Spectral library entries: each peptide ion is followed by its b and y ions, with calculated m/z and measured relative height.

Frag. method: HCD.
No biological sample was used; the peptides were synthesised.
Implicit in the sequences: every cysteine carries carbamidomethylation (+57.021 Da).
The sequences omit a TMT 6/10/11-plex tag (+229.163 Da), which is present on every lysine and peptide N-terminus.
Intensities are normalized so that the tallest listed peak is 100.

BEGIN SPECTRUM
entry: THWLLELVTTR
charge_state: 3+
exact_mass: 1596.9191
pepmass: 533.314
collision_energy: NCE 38
peak_mz  Rel. Int.  ion
175.119  8  y1
234.642  5  b2^2
276.167  3  y2
327.682  54  b3^2
331.218  12  b1
377.214  12  y3
384.224  24  b4^2
440.766  6  b5^2
468.277  100  b2
476.283  18  y4
505.287  6  b6^2
589.367  25  y5
654.356  17  b3
718.409  33  y6
767.440  6  b4
831.493  40  y7
880.524  1  b5
944.578  11  y8
1009.567  1  b6
END SPECTRUM

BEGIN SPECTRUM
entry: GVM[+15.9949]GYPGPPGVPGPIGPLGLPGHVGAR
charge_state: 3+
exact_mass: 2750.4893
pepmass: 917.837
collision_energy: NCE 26
peak_mz  Rel. Int.  ion
303.178  2  y3
347.193  1  y7^2
402.246  1  y4
537.314  4  y11^2
565.825  6  y12^2
590.317  1  b4
670.893  10  y14^2
693.379  14  y7
699.404  2  y15^2
747.931  100  y16^2
753.380  32  b5
797.465  2  y17^2
806.463  1  y8
863.485  4  y9
907.455  13  b7
923.028  3  y20^2
1000.065  3  y22^2
1073.621  6  y11
1130.643  6  y12
1158.582  2  b10
1257.650  25  b11
1340.780  1  y14
1397.801  1  y15
1494.854  12  y16
END SPECTRUM

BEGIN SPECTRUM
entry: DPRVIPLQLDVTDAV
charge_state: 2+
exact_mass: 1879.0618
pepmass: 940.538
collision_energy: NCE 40
peak_mz  Rel. Int.  ion
118.086  2  y1
189.123  5  y2
345.197  100  b1
510.824  6  b7^2
574.853  25  b8^2
598.351  3  b3
631.395  5  b9^2
688.909  74  b10^2
697.419  2  b4
738.443  5  b11^2
788.967  1  b12^2
810.503  4  b5
846.480  8  b13^2
1020.640  2  b7
1148.699  2  b8
1376.810  3  b10
1535.879  8  y14
END SPECTRUM

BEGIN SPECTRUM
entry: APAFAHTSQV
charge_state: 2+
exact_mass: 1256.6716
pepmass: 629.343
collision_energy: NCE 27
peak_mz  Rel. Int.  ion
246.145  10  y2
301.207  19  b1
333.177  8  y3
412.734  50  b6^2
434.225  9  y4
463.258  84  b7^2
469.297  4  b3
506.774  43  b8^2
570.804  100  b9^2
616.366  13  b4
642.321  6  y6
687.403  41  b5
789.389  2  y7
824.462  23  b6
925.509  8  b7
957.479  9  y9
1012.541  5  b8
END SPECTRUM

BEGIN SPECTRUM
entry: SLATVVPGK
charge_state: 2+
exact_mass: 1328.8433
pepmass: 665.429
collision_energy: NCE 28
peak_mz  Rel. Int.  ion
317.202  11  b1
376.276  4  y1
430.286  16  b2
433.297  3  y2
501.323  21  b3
530.350  100  y3
602.371  18  b4
629.418  37  y4
701.440  37  b5
728.487  10  y5
800.508  62  b6
829.534  12  y6
900.572  10  y7
954.582  1  b8
1013.656  5  y8
END SPECTRUM

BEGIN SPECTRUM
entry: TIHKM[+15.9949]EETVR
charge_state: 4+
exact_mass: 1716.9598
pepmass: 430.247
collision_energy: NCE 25
peak_mz  Rel. Int.  ion
175.119  64  y1
291.184  100  b3^2
313.544  80  b4^3
331.218  16  b1
362.556  48  b5^3
375.235  33  y3
405.570  33  b6^3
425.562  32  y8^3
444.302  88  b2
448.585  36  b7^3
469.813  20  b4^2
482.267  28  b8^3
504.278  45  y4
515.290  23  b9^3
569.310  63  y7^2
633.320  43  y5
780.356  26  y6
END SPECTRUM

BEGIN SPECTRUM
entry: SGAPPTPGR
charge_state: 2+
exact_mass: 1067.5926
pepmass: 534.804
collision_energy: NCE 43
peak_mz  Rel. Int.  ion
175.119  30  y1
232.140  2  y2
312.677  2  y6^2
317.202  11  b1
329.193  22  y3
374.224  24  b2
430.241  2  y4
445.261  100  b3
527.294  7  y5
542.314  10  b4
624.346  24  y6
639.366  1  b5
695.383  4  y7
740.414  13  b6
752.405  9  y8
END SPECTRUM

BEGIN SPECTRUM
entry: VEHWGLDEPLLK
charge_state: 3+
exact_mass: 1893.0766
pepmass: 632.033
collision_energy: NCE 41
peak_mz  Rel. Int.  ion
298.174  19  b3^2
329.239  17  b1
350.252  5  y4^2
376.276  78  y1
391.213  23  b4^2
419.724  100  b5^2
458.281  72  b2
476.266  8  b6^2
489.360  74  y2
533.780  41  b7^2
595.340  91  b3
598.301  6  b8^2
602.444  27  y3
646.827  2  b9^2
699.497  47  y4
781.419  5  b4
828.539  5  y5
838.441  7  b5
943.566  4  y6
951.525  2  b6
1066.552  5  b7
1113.672  2  y8
1195.594  1  b8
END SPECTRUM

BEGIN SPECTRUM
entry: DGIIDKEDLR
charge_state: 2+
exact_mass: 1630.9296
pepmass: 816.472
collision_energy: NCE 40
peak_mz  Rel. Int.  ion
175.119  33  y1
288.203  100  y2
345.197  27  b1
402.219  13  b2
403.230  6  y3
445.269  4  y5^2
515.303  14  b3
615.361  1  b7^2
644.377  8  y9^2
672.874  10  b8^2
729.416  1  b9^2
743.414  16  b5
889.530  15  y5
1004.557  2  y6
1100.672  1  b6
1117.641  2  y7
1229.714  2  b7
1287.747  6  y9
1344.741  7  b8
1457.825  1  b9
END SPECTRUM

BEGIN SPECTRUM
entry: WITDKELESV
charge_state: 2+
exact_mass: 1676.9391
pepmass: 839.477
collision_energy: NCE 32
peak_mz  Rel. Int.  ion
205.118  2  y2
416.250  38  b1
529.334  24  b2
551.837  10  b5^2
616.358  42  b6^2
630.381  8  b3
672.900  37  b7^2
737.421  100  b8^2
745.408  47  b4
780.937  38  b9^2
933.545  39  y6
1048.572  7  y7
1149.620  16  y8
1231.709  2  b6
1262.704  19  y9
END SPECTRUM

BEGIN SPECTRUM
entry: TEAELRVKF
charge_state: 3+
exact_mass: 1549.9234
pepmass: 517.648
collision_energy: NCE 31
peak_mz  Rel. Int.  ion
166.086  1  y1
331.218  1  b1
446.303  100  y5^2
460.260  8  b2
465.266  6  b6^2
523.344  13  y2
531.298  9  b3
546.342  12  y7^2
610.864  2  y8^2
622.413  11  y3
660.340  58  b4
773.424  2  b5
END SPECTRUM

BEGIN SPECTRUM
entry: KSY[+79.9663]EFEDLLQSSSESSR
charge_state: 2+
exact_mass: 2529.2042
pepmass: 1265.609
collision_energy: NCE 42
peak_mz  Rel. Int.  ion
175.119  44  y1
262.151  14  y2
349.183  51  y3
478.226  11  y4
565.258  18  y5
587.428  57  b1
652.290  20  y6
674.460  15  b2
739.322  26  y7
775.881  14  b8^2
832.423  4  b9^2
867.380  16  y8
980.464  19  y9
1046.532  12  b4
1093.548  100  y10
1208.575  19  y11
1322.643  6  b6
1437.670  22  b7
1484.686  10  y13
END SPECTRUM

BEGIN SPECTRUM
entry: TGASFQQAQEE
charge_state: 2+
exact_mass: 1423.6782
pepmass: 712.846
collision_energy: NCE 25
peak_mz  Rel. Int.  ion
148.060  16  y1
277.103  46  y2
331.218  3  b1
405.162  40  y3
459.276  21  b3
476.199  17  y4
546.308  33  b4
693.377  53  b5
732.316  5  y6
821.435  87  b6
949.494  85  b7
1020.531  100  b8
1148.590  55  b9
END SPECTRUM